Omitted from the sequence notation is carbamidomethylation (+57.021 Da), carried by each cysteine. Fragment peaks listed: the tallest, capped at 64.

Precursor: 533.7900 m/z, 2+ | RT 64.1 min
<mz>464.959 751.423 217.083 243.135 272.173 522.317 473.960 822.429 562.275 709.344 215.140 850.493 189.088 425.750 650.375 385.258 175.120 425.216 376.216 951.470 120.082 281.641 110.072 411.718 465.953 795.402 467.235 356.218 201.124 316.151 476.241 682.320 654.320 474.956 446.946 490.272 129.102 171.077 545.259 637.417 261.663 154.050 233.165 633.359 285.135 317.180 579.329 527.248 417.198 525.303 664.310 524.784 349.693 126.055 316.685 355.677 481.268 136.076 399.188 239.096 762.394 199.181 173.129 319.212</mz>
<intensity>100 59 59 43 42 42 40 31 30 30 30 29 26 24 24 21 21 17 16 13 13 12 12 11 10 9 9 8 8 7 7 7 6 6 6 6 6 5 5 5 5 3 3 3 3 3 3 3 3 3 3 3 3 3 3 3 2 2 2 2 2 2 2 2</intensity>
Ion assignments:
175.120  y1 +R
272.173  y2 +P
385.258  y3 +L
522.317  y4 +H
261.663  y4^2
650.375  y5 +Q
751.423  y6 +T
376.216  y6^2
850.493  y7 +V
425.750  y7^2
490.272  y8^2 +E
217.083  b2 +SE
316.151  b3 +V
417.198  b4 +T
545.259  b5 +Q
682.320  b6 +H
795.402  b7 +L
317.180  y5-NH3^2
481.268  y8-H2O^2
399.188  b4-H2O
527.248  b5-H2O
664.310  b6-H2O
189.088  a2
654.320  a6
524.784  parent-H2O^2
173.129  internal VT-CO
201.124  internal VT
110.072  immonium H
Proposed peptide: SEVTQHLPR [very high, 99%]
Mods: none; Elemental formula: C45H75N15O15; Monoisotopic mass: 1065.5567 Da; Precursor error: +8.2 ppm; Backbone bonds with an ion: 8 of 8; Stretches of unproven order: none
Probably co-isolated: IELFHSYR/2 at m/z 532.78, with b2 243.135, b3 356.218, y3 425.216, y4 562.275, y5 709.344, y6 822.429, y7 951.470

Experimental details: The sample was prepared from Homo sapiens. Tandem mass spectra were obtained by HCD.